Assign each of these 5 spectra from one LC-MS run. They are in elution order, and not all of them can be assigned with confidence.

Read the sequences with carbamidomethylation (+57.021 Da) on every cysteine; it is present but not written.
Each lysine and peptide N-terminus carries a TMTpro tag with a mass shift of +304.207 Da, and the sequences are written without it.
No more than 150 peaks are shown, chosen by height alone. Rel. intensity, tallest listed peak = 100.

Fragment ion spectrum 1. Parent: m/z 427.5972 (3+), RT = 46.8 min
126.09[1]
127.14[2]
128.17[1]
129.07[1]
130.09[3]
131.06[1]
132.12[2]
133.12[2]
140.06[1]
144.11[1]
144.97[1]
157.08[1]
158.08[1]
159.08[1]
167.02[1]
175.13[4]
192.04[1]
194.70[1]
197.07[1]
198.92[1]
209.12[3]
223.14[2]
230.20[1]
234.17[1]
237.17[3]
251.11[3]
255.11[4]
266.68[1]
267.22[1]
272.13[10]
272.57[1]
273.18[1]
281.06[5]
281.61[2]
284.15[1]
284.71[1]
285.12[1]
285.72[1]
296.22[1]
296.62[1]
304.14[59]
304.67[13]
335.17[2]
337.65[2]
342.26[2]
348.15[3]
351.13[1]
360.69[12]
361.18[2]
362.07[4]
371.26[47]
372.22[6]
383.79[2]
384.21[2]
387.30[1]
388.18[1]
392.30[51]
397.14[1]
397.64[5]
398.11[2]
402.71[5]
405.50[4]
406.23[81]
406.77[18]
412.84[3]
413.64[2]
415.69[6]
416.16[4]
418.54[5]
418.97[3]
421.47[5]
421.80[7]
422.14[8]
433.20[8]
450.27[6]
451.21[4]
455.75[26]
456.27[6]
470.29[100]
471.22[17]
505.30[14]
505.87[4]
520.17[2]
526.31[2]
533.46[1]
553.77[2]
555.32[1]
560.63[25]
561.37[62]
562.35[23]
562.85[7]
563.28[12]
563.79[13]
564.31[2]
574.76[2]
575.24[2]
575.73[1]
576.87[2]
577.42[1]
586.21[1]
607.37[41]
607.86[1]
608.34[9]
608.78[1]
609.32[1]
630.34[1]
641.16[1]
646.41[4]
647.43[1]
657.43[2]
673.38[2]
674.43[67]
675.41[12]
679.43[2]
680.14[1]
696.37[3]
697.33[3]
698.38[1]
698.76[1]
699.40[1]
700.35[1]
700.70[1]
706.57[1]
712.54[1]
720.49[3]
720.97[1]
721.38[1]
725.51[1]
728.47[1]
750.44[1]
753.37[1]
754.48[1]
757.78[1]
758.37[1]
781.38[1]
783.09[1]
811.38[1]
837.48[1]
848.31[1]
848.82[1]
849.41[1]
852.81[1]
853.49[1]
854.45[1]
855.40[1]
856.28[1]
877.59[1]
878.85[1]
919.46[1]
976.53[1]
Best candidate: GAQLHVVPR
Confidence: highly likely, 90%
Annotated peaks:
y4	470.29
b5 2+	406.23
b4	674.43
b3	561.37
y5 2+	304.14
y3	371.26
y5	607.37
b6 2+	455.75
b3 isotope	562.35
y4 isotope	471.22
b7 2+	505.30
b4 isotope	675.41
y6 2+	360.69
y2	272.13
b2	433.20
y3 isotope	372.22
y1	175.13
y2-NH3	255.11
y6	720.49
b4-NH3	657.43

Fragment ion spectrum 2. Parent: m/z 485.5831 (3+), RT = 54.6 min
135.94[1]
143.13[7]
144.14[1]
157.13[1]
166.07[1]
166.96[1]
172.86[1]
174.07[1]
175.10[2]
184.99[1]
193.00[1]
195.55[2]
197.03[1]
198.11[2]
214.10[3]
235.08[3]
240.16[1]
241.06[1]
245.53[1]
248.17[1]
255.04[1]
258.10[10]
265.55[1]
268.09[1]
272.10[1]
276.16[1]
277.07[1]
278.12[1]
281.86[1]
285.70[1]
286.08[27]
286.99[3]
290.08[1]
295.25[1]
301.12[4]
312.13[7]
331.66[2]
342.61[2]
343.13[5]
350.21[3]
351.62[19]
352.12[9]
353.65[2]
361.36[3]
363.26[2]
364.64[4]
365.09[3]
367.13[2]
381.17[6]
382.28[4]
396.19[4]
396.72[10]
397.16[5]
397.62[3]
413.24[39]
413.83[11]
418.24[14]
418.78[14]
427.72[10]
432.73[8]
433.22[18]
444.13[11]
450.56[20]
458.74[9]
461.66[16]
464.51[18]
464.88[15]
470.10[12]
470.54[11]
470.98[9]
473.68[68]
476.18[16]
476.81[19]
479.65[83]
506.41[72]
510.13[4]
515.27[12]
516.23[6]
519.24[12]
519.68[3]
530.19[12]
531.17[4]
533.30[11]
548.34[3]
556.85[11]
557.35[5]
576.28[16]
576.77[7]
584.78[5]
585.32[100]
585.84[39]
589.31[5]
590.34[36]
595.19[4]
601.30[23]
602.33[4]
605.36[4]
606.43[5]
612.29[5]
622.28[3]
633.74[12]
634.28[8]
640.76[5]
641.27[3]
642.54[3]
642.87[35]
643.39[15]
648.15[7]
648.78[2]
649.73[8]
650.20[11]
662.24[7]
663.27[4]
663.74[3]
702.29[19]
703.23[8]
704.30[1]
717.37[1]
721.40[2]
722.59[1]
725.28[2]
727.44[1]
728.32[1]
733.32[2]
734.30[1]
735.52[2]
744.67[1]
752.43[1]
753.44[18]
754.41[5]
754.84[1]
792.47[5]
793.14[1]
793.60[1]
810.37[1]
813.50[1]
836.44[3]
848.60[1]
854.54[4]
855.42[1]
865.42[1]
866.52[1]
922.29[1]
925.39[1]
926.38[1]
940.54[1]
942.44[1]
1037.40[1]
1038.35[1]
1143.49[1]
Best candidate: not identified

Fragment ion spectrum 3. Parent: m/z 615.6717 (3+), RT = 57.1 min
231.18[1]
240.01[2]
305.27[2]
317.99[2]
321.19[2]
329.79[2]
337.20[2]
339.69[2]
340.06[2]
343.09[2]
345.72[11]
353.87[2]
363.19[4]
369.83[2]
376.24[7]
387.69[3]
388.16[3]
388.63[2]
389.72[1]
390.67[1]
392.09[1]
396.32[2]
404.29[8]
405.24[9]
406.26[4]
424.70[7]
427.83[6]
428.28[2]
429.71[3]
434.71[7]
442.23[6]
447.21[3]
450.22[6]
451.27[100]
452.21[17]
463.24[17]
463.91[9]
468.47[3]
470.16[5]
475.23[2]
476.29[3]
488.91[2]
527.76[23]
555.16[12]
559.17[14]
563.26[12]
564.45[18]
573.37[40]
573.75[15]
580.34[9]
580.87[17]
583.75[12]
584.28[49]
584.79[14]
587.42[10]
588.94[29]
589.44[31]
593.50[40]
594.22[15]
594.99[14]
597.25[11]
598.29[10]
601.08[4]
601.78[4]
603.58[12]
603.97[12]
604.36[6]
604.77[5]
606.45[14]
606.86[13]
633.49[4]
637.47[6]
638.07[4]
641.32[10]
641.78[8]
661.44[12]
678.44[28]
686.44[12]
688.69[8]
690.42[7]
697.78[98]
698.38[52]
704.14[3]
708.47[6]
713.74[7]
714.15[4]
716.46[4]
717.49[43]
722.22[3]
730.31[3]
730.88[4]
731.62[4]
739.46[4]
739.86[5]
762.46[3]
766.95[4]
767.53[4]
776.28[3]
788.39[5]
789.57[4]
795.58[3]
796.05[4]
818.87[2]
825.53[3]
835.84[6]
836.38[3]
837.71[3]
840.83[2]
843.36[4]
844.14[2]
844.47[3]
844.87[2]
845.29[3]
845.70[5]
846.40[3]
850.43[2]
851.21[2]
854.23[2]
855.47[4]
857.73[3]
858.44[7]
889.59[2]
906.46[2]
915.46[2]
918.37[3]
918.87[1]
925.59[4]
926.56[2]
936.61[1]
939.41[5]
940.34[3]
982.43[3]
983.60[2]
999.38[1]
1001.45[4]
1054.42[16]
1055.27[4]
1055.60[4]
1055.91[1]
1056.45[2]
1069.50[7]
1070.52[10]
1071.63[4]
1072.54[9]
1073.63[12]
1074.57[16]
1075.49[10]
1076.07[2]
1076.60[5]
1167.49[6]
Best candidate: TTSNCADINIK
Confidence: highly likely, 90%
Annotated peaks:
y1	451.27
b10 2+	697.78
b8 2+	584.28
y3	678.44
b7 2+	527.76
y2	564.45
y1 isotope	452.21
b7	1054.42
b3	594.22
b9 2+	641.32
b8	1167.49
b6	939.41
b7 isotope	1055.27
b6 isotope	940.34

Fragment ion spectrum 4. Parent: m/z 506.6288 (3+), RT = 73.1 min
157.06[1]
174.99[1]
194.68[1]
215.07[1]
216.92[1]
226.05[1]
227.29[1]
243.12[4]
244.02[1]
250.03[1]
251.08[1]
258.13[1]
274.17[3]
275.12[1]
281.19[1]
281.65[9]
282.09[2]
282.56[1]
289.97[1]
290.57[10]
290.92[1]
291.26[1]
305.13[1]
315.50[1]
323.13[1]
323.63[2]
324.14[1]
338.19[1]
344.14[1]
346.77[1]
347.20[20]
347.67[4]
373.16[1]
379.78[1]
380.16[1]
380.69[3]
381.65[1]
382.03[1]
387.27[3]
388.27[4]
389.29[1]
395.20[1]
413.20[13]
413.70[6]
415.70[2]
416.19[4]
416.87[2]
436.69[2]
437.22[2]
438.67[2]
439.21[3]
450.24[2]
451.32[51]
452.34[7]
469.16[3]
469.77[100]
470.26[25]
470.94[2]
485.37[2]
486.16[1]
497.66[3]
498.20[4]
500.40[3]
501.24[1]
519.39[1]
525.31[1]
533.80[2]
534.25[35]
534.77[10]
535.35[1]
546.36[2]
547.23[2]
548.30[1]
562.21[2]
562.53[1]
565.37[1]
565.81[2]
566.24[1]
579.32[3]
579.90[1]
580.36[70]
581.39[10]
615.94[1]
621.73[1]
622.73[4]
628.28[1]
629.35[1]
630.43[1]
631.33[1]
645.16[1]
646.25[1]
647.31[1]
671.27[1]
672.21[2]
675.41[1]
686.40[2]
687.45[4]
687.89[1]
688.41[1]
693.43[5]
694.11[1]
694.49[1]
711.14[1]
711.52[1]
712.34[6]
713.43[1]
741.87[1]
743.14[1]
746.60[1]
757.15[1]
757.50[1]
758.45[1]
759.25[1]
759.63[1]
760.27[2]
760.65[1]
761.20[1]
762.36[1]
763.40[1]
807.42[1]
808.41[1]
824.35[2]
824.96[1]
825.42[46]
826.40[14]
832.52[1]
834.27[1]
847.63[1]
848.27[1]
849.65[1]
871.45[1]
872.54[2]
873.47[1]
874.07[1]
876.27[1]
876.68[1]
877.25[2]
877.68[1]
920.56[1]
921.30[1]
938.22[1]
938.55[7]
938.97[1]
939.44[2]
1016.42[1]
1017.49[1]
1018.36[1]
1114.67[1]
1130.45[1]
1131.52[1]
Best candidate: none found

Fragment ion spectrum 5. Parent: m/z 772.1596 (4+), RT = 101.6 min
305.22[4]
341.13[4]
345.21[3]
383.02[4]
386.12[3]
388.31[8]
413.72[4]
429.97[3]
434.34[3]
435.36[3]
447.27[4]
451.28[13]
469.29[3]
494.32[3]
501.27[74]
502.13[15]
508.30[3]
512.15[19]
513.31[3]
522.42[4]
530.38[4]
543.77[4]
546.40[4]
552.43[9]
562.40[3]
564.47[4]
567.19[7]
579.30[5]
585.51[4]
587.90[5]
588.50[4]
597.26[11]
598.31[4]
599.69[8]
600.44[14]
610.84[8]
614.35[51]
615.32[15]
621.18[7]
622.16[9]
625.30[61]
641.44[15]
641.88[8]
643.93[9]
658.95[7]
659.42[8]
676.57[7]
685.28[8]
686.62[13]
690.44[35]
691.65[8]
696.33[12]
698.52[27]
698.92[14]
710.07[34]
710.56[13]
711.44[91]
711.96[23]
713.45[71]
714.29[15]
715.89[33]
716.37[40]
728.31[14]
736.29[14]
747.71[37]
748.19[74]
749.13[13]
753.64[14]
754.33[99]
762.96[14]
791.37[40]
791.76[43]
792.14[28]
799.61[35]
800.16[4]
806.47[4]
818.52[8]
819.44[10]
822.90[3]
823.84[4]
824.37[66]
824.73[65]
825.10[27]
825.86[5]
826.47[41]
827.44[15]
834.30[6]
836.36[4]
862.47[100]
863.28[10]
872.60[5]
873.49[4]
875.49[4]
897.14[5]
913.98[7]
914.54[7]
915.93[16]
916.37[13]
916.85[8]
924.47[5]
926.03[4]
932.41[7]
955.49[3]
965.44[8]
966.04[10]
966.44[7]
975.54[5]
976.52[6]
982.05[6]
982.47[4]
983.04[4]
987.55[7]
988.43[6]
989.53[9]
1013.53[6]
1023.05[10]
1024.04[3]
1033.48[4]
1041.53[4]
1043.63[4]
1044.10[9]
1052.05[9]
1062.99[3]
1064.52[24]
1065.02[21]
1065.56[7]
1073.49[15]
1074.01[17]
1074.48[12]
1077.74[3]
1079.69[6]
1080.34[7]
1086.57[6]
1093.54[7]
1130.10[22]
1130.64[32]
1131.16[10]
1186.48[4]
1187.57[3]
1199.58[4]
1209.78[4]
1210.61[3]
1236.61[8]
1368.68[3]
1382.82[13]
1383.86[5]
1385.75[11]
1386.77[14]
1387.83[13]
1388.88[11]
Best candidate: unidentified

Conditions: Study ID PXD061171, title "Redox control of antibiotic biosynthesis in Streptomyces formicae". The sample was sourced from Streptomyces formicae. Peptides were generated by digestion with trypsin. MS/MS on Orbitrap Eclipse, fragmentation by CID. The fragment scans are low resolution (about ±0.5 m/z).